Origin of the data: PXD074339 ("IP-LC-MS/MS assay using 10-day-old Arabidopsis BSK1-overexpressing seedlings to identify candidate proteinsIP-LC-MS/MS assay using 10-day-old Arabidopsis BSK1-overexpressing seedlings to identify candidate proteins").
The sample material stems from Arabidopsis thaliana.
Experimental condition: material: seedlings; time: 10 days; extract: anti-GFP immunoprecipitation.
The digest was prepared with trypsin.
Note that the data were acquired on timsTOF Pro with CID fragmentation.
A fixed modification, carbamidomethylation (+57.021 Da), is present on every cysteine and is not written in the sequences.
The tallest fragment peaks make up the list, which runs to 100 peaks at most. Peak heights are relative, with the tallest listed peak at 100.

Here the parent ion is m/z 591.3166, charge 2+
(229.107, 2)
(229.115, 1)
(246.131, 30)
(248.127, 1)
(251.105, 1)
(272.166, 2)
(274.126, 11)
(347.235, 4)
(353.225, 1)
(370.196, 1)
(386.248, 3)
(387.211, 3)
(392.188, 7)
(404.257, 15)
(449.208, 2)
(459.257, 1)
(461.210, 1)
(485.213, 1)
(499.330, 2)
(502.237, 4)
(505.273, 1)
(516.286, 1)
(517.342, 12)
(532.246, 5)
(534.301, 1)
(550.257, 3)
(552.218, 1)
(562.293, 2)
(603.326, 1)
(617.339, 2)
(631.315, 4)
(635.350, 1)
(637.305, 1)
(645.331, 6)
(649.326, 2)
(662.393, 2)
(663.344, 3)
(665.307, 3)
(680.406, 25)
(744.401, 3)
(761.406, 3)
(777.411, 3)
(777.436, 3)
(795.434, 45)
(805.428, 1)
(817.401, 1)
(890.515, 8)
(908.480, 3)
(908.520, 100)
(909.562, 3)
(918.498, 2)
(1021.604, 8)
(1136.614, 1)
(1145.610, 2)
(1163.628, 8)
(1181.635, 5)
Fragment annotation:
347.235 → y3 +TVK
404.257 → y4 +G
517.342 → y5 +L
680.406 → y6 +Y
795.434 → y7 +D
908.520 → y8 +L
1021.604 → y9 +I
274.126 → b2 +CI
387.211 → b3 +L
502.237 → b4 +D
665.307 → b5 +Y
386.248 → y4-H2O
499.330 → y5-H2O
662.393 → y6-H2O
777.436 → y7-H2O
890.515 → y8-H2O
817.401 → b7-H2O
246.131 → a2
1181.635 → p
272.166 → internal-LGT
392.188 → internal-LDY
449.208 → internal-DYLG
505.273 → internal-ILDY
Interpretation: CILDYLGTVK
Reliability: very high, 99%
Could also be: none
Formula: C53H88N12O16S; Backbone bonds with an ion: 7 of 9; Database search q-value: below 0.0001